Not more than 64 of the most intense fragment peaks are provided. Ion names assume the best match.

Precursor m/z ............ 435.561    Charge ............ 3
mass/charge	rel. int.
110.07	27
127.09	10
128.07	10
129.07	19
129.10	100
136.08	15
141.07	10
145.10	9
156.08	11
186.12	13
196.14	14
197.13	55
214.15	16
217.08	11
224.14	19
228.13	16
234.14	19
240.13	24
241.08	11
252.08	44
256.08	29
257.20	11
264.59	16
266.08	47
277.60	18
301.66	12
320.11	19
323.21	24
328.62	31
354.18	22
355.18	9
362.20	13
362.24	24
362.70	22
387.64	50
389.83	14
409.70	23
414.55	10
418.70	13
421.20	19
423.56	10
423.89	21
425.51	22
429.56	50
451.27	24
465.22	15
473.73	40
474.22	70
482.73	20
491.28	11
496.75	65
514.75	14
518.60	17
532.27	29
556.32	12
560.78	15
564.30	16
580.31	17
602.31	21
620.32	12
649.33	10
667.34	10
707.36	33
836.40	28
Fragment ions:
y2 +KS	234.14
y3 +K	362.24
y4 +E	491.28
y5 +E	620.32
y6 +S	707.36
y6++	354.18
y7 +E	836.40
y7++	418.70
y8++ +Q	482.73
y9++ +V	532.27
y9+++	355.18
y5-H2O	602.31
y5-H2O++	301.66
y7-H2O++	409.70
y8-H2O++	473.73
y8-NH3++	474.22
b2-H2O	224.14
b3-H2O	323.21
b4-H2O	451.27
b5-H2O	580.31
b6-H2O	667.34
a2	214.15
p-H2O+++	429.56
Ranking:
1. QLVQESEEKKS (prob. 0.99)
Modified residues: none | Bond coverage: 8 of 10 | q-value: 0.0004 | Source protein: Protein PIGBOS1 (PIGBOS1, A0A0B4J2F0) | Protein's organism: Homo sapiens | Neutral mass: 1303.661 Da | Residues the ladder does not order: Q1-L2, K10-S11

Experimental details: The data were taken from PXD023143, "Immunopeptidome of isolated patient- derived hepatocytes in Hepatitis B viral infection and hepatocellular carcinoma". The sample derives from Homo sapiens. Sample details: extract: HLA-I bound peptides (immunoprecipitation). The peptides went into the measurement without being digested by a protease. Mass spectrometer: Orbitrap Fusion Lumos. Fragmentation method: HCD.